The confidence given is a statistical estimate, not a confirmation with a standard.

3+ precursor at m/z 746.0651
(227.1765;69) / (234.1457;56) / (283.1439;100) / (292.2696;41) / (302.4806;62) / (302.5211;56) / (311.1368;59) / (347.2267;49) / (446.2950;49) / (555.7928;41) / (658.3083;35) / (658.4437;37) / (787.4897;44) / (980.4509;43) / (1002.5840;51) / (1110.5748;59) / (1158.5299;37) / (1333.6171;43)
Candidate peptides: {"LIYPALDDEGFSQEVIVLSK": 0.90}
Chemical formula: C103H162N22O33 | Precursor mass error: +2.7 ppm | Cleavages seen: 7 of 19 | Organism: Homo sapiens | Precursor neutral mass: 2235.173 Da | Termini: one end was not made by the enzyme
Interpreted peaks: 234.1457 y2, 347.2267 y3, 446.2950 y4, 658.4437 y6, 787.4897 y7, 1002.5840 y9, 227.1765 b2

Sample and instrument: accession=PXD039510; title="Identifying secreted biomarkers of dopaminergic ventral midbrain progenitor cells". Taxon: Homo sapiens. The proteins had been digested by trypsin. Dissociation method: HCD.